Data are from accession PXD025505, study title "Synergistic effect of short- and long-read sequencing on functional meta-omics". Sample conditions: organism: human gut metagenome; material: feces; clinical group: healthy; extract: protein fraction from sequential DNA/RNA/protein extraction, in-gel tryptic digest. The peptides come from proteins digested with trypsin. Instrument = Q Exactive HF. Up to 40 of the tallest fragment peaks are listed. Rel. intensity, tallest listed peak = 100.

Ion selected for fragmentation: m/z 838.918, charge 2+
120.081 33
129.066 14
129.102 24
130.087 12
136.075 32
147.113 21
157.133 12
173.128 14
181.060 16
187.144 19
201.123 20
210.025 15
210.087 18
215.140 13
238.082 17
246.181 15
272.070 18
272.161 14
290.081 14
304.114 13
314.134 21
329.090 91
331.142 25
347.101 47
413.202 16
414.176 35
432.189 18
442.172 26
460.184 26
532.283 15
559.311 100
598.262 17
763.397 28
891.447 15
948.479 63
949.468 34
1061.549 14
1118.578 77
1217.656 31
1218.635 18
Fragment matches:
559.31: y5
329.09: b3-H2O
1118.58: y12
948.48: y10
347.10: b3
120.08: imm. F
1217.66: y13
763.40: y7
442.17: b4-H2O
460.18: b4
331.14: internal C[Carbamidomethyl]GL
129.10: y1-H2O
147.11: y1
314.13: internal PTD
272.07: b2-H2O
432.19: a4
598.26: b6-H2O
413.20: internal PTDV
246.18: y2
891.45: y9
129.07: internal GA
290.08: b2
1061.55: y11
130.09: y1-NH3
Assignment: EC[Carbamidomethyl]GLVGLGGAGFPTDVK
Estimated confidence: 99%
Explained intensity: 72%; Backbone bonds with an ion: 11 of 16; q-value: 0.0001; Residues whose order the peaks leave open: E1-C2, G9-A10, G11-F12, P13-D15